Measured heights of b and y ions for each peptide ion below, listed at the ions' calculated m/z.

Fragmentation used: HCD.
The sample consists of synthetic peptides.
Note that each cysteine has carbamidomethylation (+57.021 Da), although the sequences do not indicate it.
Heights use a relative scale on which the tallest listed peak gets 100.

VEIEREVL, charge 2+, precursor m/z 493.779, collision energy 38
132.102 23 y1
229.118 35 b2
231.170 2 y2
342.202 2 b3
516.314 17 y4
627.346 22 b5
645.357 46 y5
756.389 18 b6
758.441 100 y6
855.457 6 b7
887.483 51 y7

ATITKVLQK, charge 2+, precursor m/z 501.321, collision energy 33
147.113 24 y1
173.092 28 b2
275.171 11 y2
286.176 3 b3
308.213 3 y5^2
358.737 12 y6^2
387.224 9 b4
388.255 22 y3
415.279 29 y7^2
465.803 29 y8^2
487.324 25 y4
515.319 3 b5
614.387 13 b6
615.419 31 y5
716.466 100 y6
727.471 9 b7
829.551 43 y7
855.530 3 b8
930.598 4 y8

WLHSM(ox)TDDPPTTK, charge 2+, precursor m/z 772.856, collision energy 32
147.113 2 y1
248.160 4 y2
437.230 14 b3
446.261 6 y4
524.262 3 b4
543.314 100 y5
623.274 7 y11^2
658.341 1 y6
773.368 34 y7
887.372 1 b7
1002.399 18 b8
1021.451 1 y9
1108.483 3 y10

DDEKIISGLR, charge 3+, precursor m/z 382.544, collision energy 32
175.119 43 y1
216.632 3 y4^2
231.061 9 b2
288.203 8 y2
345.224 29 y3
360.104 7 b3
393.763 2 y7^2
432.257 100 y4
486.256 4 b9^2
488.199 8 b4
545.341 24 y5
601.283 20 b5
658.425 14 y6

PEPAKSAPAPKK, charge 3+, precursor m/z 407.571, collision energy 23
147.113 5 y1
227.103 31 b2
270.679 14 y5^2
306.197 2 y6^2
341.182 10 b7^2
349.713 2 y7^2
372.261 6 y3
395.193 2 b4
413.761 2 y8^2
425.227 1 b9^2
443.298 1 y4
449.279 2 y9^2
497.806 100 y10^2
523.287 2 b5
537.801 4 b11^2
540.350 14 y5
562.327 6 y11^2
611.388 2 y6
681.357 3 b7
698.420 4 y7
826.515 2 y8

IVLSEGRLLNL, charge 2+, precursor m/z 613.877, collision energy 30
132.102 2 y1
213.160 76 b2
246.145 10 y2
326.244 7 b3
507.801 4 y9^2
685.436 21 y6
755.441 3 b7
814.478 20 y7
868.525 6 b8
901.510 65 y8
981.609 13 b9
1014.594 100 y9
1095.652 4 b10
1113.663 11 y10

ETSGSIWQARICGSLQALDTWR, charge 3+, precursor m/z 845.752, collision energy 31
175.119 10 y1
231.098 8 b2
361.198 2 y2
445.230 2 y7^2
462.183 2 b5
462.246 22 y3
575.267 1 b6
577.273 8 y4
690.357 12 y5
761.394 18 y6
788.407 14 y13^2
823.925 29 y14^2
887.954 36 y15^2
889.453 13 y7
980.994 100 y16^2
1002.537 5 y8
1037.536 25 y17^2
1081.052 15 y18^2
1089.569 2 y9
1109.563 21 y19^2
1146.590 7 y10
1153.079 40 y20^2
1203.603 2 y21^2
1306.621 5 y11
1419.705 2 y12

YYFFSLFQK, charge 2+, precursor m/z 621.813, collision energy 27
147.113 6 y1
275.171 6 y2
327.134 42 b2
422.240 13 y3
458.750 3 y7^2
474.202 8 b3
535.324 6 y4
540.282 2 y8^2
621.271 2 b4
622.356 20 y5
769.424 35 y6
916.493 100 y7
1079.556 16 y8